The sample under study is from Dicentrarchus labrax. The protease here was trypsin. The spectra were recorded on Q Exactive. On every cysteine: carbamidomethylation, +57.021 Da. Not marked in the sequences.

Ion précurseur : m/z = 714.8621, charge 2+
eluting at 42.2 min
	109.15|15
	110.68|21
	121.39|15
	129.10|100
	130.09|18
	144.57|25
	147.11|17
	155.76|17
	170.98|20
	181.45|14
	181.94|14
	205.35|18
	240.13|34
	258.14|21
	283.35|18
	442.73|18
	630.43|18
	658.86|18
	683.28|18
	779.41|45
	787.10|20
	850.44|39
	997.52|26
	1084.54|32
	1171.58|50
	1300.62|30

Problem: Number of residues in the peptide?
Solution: Peptide length = 13 residues.

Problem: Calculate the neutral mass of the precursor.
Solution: By the relation M = (m/z − 1.00728) × 2, M is 1427.710 Da.

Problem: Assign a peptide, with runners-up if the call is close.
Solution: KESSFATVTTAMR
Probability: 0.99

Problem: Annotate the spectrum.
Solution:
b(2)-H2O	240.13
b(2)	258.14
y(7)	779.41
y(9)	997.52
y(10)	1084.54
y(11)	1171.58
y(12)	1300.62

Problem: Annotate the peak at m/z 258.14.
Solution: The m/z 258.14 peak is b(2), meaning the first 2 residues (KE), charge 1+.

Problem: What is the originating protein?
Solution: Xanthine dehydrogenase/oxidase (A0A8C4IQP1), residues 433 to 445 (shared; other genes: 8).

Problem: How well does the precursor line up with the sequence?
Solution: Referenced to the computed m/z of 714.8612, the error is +1.2 ppm.